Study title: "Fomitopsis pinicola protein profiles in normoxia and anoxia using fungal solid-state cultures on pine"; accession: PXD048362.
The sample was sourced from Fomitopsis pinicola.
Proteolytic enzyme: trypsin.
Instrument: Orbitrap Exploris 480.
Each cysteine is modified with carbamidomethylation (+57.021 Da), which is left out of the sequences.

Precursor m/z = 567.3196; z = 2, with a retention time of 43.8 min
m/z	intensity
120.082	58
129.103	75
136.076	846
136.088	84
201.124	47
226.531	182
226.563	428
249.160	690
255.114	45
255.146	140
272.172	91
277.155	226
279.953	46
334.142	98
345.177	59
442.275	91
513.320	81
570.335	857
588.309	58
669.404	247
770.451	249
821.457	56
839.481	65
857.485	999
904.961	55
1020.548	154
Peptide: LYSTVGAGLPR, probability 0.99
Modifications: none
Precursor error: +0.5 ppm
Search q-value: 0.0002
From protein: Cytochrome P450 (FOMPIDRAFT_1054988, S8EY90)
Stretches of unproven order: G8-L9, P10-R11
Fragment matches:
272.172 y2
442.275 y4
513.320 y5
570.335 y6
669.404 y7
770.451 y8
857.485 y9
1020.548 y10
277.155 b2
255.146 y2-NH3
839.481 y9-H2O
249.160 a2
201.124 int TV
345.177 int STVG
136.076 Y immonium